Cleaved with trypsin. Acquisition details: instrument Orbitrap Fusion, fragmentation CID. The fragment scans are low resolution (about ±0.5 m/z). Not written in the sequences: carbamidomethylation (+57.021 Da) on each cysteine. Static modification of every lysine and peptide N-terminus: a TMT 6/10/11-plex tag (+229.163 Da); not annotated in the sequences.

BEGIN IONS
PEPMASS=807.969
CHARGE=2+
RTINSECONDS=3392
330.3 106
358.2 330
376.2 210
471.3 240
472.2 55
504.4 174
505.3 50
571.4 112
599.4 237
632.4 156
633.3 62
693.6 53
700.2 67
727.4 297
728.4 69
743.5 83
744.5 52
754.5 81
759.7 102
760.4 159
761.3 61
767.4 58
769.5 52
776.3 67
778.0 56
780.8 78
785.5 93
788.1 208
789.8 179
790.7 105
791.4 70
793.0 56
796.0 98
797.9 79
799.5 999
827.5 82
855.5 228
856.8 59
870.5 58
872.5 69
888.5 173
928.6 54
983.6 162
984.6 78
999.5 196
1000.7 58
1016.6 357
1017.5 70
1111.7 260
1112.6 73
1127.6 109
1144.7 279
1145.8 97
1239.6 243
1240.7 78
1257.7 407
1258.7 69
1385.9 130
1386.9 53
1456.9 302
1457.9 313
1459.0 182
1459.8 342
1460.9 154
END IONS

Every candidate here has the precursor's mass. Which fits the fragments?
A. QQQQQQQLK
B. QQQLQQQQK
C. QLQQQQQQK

Candidate C, QLQQQQQQK. b and y ions with a match: 5 for A, 12 for B and 16 for C.

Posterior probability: 99%
What each peak is:
330.3 → a1
358.2 → b1
376.2 → y1
471.3 → b2
472.2 → b2 iso1
504.4 → y2
505.3 → y2 iso1
571.4 → a3
599.4 → b3
632.4 → y3
633.3 → y3 iso1
727.4 → b4
728.4 → b4 iso1
760.4 → y4
761.3 → y4 iso1
827.5 → a5
855.5 → b5
870.5 → y5-H2O
888.5 → y5
983.6 → b6
984.6 → b6 iso1
999.5 → y6-NH3
1016.6 → y6
1017.5 → y6 iso1
1111.7 → b7
1112.6 → b7 iso1
1127.6 → y7-NH3
1144.7 → y7
1145.8 → y7 iso1
1239.6 → b8
1257.7 → y8
1258.7 → y8 iso1